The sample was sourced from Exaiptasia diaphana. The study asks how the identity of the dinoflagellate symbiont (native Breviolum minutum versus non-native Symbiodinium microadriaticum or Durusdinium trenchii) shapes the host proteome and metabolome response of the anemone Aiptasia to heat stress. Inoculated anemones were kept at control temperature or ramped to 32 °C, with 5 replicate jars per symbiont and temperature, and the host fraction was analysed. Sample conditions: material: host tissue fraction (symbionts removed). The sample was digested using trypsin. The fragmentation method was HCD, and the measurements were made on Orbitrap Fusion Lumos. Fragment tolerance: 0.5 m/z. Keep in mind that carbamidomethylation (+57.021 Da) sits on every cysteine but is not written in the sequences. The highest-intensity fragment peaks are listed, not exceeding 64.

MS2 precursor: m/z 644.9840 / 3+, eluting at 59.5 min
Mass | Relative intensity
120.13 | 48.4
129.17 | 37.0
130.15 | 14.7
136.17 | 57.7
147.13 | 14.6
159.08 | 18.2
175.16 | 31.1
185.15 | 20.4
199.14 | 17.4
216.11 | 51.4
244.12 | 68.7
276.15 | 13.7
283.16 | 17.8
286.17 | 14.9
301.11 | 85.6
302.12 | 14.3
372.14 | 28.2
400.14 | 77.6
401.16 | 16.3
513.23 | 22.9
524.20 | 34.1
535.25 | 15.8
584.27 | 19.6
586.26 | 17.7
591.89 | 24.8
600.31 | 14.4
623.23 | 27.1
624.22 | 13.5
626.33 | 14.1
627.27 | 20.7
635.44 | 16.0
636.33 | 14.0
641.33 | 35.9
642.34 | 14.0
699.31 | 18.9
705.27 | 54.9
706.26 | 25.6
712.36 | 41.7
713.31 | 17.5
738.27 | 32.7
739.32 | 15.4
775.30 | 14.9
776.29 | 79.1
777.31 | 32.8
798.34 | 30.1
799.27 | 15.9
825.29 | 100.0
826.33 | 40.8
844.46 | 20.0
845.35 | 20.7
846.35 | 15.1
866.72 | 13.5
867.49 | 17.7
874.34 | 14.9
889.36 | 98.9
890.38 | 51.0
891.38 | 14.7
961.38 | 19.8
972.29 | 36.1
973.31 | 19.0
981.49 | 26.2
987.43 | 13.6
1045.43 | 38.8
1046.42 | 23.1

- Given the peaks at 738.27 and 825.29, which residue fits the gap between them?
  Gap of 87.02 observed, consistent with residue mass 87.03 for serine (S).

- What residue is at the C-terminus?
  Arginine, R.

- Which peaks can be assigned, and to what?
  - 120.13: F immonium
- 136.17: Y immonium
- 175.16: y1
- 185.15: a2
- 400.14: b8^2
- 513.23: b5
- 524.20: y4
- 623.23: y5
- 624.22: y5 isotope
- 699.31: b7
- 705.27: b13^2
- 738.27: y6
- 798.34: b8
- 799.27: b8 isotope
- 825.29: y7
- 826.33: y7 isotope
- 961.38: b9
- 972.29: y8
- 973.31: y8 isotope

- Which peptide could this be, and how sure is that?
  - VLKDGGEVYFSDVYADR 0.99

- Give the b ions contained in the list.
  b5, b7, b8, b9 and b13.

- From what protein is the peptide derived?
  Arsenite methyltransferase (A0A913WPN4), residues 182 to 198.